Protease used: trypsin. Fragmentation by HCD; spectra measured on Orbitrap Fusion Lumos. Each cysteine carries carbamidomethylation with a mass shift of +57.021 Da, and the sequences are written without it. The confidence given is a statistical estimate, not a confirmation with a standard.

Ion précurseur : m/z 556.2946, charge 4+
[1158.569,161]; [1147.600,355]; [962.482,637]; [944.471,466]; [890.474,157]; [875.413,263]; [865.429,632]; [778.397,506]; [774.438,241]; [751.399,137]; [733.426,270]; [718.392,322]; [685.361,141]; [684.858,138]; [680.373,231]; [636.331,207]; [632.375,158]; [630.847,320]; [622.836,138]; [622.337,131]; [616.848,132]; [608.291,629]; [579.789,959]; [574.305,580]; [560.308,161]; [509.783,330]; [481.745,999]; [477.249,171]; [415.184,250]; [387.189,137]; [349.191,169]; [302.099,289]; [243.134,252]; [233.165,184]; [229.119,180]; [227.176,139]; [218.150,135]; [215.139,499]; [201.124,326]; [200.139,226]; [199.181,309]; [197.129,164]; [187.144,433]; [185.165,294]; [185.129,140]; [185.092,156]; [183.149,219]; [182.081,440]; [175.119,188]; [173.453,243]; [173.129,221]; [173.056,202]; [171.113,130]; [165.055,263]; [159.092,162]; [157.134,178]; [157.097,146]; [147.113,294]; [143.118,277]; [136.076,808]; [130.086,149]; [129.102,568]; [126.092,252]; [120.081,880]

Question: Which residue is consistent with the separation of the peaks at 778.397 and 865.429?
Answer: The gap is 87.032, which matches serine (S), residue mass 87.032.

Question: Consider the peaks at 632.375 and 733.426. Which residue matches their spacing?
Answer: The gap amounts to 101.051; the matching residue is threonine (T) at residue mass 101.048.

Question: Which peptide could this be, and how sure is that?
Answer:
1) KKFDITIGDELPSGIMQMAK - almost certain

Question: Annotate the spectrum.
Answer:
y9²⁺	481.75
imm F	120.08
y9	962.48
y8	865.43
y5	608.29
b10²⁺	574.31
b2²⁺	129.10
y7	778.40
int IT	215.14
y9-H2O	944.47
int IT-CO	187.14
b10	1147.60
b9²⁺	509.78
y2-NH3	201.12
b11²⁺	630.85
y1	147.11
int GDE	302.10
int IG-CO	143.12
b6	733.43
int EL	243.13
int IGDE	415.18
y2-H2O	200.14
int GD	173.06
int DI	229.12
y4	477.25
y3	349.19
int IT-H2O	197.13
b5	632.38
int PS	185.09
y1-NH3	130.09
int PS-CO	157.10
b11-NH3²⁺+i	622.84
int TIGD	387.19
b14²⁺	751.40
y2	218.15
b11-NH3²⁺	622.34
int IG	171.11

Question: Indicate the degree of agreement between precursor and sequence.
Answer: The m/z calculates to 556.2944, so the error is +0.3 ppm.

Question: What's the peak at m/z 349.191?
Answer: m/z 349.191 is labelled y3, which refers to the last 3 residues (MAK), charge 1+.

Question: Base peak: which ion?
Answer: Peak m/z 481.745 -> y9²⁺: the last 9 residues (PSGIMQMAK), charge 2+.

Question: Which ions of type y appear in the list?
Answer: y1, y2, y3, y4, y5, y7, y8 and y9.